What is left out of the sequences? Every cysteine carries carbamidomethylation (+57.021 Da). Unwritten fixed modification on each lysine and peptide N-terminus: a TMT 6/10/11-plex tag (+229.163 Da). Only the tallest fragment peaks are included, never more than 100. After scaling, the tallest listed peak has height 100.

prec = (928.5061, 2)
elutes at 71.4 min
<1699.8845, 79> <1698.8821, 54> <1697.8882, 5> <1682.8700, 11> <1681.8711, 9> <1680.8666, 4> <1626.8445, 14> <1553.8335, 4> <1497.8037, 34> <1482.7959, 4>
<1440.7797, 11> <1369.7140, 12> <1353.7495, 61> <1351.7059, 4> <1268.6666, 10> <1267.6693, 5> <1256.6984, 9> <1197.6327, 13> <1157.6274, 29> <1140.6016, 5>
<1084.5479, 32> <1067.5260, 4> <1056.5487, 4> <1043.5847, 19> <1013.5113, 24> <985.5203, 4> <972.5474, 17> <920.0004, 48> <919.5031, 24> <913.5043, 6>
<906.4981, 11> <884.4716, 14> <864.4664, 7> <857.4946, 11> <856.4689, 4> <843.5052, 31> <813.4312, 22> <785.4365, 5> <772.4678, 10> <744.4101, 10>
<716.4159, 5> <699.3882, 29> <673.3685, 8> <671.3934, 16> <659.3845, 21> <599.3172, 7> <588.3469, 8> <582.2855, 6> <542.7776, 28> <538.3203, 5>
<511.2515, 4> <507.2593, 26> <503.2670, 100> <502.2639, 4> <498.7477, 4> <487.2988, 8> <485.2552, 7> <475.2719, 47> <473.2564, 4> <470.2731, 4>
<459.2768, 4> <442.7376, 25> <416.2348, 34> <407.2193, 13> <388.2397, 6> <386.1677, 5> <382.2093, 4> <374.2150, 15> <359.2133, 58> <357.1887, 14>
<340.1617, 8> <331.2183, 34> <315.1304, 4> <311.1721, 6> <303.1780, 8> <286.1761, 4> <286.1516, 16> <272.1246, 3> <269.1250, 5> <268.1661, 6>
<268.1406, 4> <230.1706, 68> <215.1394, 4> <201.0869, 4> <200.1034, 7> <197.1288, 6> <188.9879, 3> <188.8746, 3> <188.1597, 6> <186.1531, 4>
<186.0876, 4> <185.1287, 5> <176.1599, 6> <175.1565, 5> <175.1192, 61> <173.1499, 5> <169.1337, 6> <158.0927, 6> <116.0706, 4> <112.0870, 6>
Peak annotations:
y1 +R 175.12
y2 +Q 303.18
y3 +A 374.22
y4 +I 487.30
y5 +T 588.35
y6 +A 659.38
y7 +I 772.47
y8 +A 843.51
y9 +E 972.55
y10 +A 1043.58
y11 +N 1157.63
y12 +V 1256.70
y13 +P 1353.75
y14 +S 1440.78
y15 +G 1497.80
b1 +E 359.21
b2 +G 416.23
b3 +S 503.27
b5 +PV 699.39
b6 +N 813.43
b7 +A 884.47
b8 +E 1013.51
b9 +A 1084.55
b10 +I 1197.63
b11 +A 1268.67
b12 +T 1369.71
b13 +I 1482.80
b14 +A 1553.83
y1-NH3 158.09
y2-NH3 286.15
y3-NH3 357.19
y4-NH3 470.27
y11-NH3 1140.60
b3-H2O 485.26
b9-NH3 1067.53
b12-H2O 1351.71
a1 331.22
a2 388.24
a3 475.27
a5 671.39
a6 785.44
a7 856.47
a8 985.52
a9 1056.55
precursor-H2O²⁺ 919.50
precursor-NH3²⁺ 920.00
int. PV-CO 169.13
int. AI 185.13
int. NA 186.09
int. PV 197.13
int. AQ 200.10
int. AE 201.09
int. TI 215.14
int. IAT-H2O 268.17
int. AEA 272.12
int. IAT 286.18
int. PVN 311.17
int. NAE 315.13
int. PVNA 382.21
int. NAEA 386.17
int. PVNAE 511.25
int. PVNAEA 582.29
imm R-NH3 112.09
whole tag 230.17
Plausible peptides:
#1 EGSPVNAEAIATIAQR (firm, 99%)
Mods: only the fixed ones
Precursor mass error: -1.4 ppm
Backbone bonds with an ion: 15 of 15
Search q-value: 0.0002
From protein: 1-(5-phosphoribosyl)-5-[(5-phosphoribosylamino)methylideneamino] imidazole-4-carboxamide isomerase (hisA, Q8GJM0)
Residues: 57-72
Species: Synechococcus elongatus
Order taken from the database: none

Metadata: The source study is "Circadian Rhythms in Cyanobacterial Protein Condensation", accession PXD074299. The sample was taken from Synechococcus elongatus PCC 7942 = FACHB-805. Conditions of this sample: strain: PCC 7942; time: dawn; extract: soluble supernatant fraction. The protein sample was treated with trypsin for digestion. For these measurements the instrument was Orbitrap Fusion Lumos and fragmentation was done by HCD.